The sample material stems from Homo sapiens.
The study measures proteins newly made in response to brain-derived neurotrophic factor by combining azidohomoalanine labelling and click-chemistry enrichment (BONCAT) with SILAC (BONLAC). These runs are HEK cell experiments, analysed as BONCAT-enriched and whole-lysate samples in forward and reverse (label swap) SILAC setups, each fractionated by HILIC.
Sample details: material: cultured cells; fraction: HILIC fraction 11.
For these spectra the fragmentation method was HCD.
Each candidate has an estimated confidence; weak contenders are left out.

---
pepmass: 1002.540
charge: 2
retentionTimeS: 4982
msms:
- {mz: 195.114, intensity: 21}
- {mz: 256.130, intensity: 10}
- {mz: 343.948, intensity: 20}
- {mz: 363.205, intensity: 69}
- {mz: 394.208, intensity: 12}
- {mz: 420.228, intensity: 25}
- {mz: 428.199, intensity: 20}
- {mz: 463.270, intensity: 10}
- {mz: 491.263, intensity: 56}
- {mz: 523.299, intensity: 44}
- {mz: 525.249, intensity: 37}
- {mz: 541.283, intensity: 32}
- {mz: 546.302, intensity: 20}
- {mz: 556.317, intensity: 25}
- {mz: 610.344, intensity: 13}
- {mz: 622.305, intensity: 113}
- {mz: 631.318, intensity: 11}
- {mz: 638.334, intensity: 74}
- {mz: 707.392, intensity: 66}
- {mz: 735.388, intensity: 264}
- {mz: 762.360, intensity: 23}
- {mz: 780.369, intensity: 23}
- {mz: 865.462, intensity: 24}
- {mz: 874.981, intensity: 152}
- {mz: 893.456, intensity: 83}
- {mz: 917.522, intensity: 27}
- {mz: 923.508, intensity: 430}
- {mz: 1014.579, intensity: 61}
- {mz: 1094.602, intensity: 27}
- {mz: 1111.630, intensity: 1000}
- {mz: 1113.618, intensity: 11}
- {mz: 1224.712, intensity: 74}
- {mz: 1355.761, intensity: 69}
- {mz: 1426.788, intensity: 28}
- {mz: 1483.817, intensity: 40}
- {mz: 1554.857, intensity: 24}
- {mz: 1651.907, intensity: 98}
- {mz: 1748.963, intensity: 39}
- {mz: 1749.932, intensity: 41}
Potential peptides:
* SAPPPAGAMIPPPPSLPGPPR (high)
Elemental formula: C92H146N24O24S
Monoisotopic mass: 2003.0663 Da
Intensity explained: 80%
Backbone bonds with an ion: 12 of 20
From protein: U1 small nuclear ribonucleoprotein C (SNRPC, P09234)
Residues: 68-88
Organism: Homo sapiens
Order taken from the database: S1-A2, P13-L16, P17-R21
Ion assignments:
523.299  y5
917.522  y9
1014.579  y10
1111.630  y11
556.317  y11++
1224.712  y12
1355.761  y13
1426.788  y14
1483.817  y15
1554.857  y16
1651.907  y17
1748.963  y18
874.981  y18++
923.508  y19++
256.130  b3
780.369  b9
893.456  b10
1094.602  y11-NH3
631.318  b8-H2O
762.360  b9-H2O
865.462  a10
195.114  int(PP)
363.205  int(APPP)
394.208  int(PPAGA)
420.228  int(PPPAG)
428.199  int(PAGAM)
491.263  int(PPPAGA)
525.249  int(PPAGAM)
541.283  int(PAGAMI)